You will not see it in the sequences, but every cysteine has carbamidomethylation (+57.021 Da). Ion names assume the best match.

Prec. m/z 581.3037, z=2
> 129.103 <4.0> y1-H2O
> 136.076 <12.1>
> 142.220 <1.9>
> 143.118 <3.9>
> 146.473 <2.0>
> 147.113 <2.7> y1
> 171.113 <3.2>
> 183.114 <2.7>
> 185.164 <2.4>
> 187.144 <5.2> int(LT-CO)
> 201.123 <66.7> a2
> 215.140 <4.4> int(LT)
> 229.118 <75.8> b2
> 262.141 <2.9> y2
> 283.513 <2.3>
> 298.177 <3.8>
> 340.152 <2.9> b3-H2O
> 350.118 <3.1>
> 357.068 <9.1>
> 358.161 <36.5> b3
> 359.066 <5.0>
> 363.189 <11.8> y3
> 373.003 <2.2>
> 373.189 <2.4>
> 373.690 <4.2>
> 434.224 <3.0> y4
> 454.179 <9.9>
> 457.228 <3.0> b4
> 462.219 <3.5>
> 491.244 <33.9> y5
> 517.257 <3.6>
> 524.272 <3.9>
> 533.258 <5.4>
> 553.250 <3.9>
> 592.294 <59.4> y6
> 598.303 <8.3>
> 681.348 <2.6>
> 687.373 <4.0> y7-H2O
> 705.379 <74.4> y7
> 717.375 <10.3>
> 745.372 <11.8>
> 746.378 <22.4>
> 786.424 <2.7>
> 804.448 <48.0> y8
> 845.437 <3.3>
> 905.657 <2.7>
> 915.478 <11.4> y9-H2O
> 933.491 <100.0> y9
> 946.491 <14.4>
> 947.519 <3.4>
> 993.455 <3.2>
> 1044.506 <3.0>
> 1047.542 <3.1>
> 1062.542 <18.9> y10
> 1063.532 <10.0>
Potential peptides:
1. VEEVLTGATDK 99%
Molecular formula: C49H84N12O20
Calculated mass: 1160.5925 Da
Error: +0.3 ppm
Bond coverage: 10 of 10
Protein match: Regulator of chromosome condensation-like (LOC113502558, A0A7E5WGY3)
Location: 513-523
Protein's organism: Trichoplusia ni
Neutral mass: 1160.593 Da

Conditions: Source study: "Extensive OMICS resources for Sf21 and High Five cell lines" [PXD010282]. Species in the dataset: Spodoptera frugiperda and Trichoplusia ni. The proteins underwent trypsin digestion. Where isotope peaks gave a fragment's charge, it was converted to its singly charged m/z.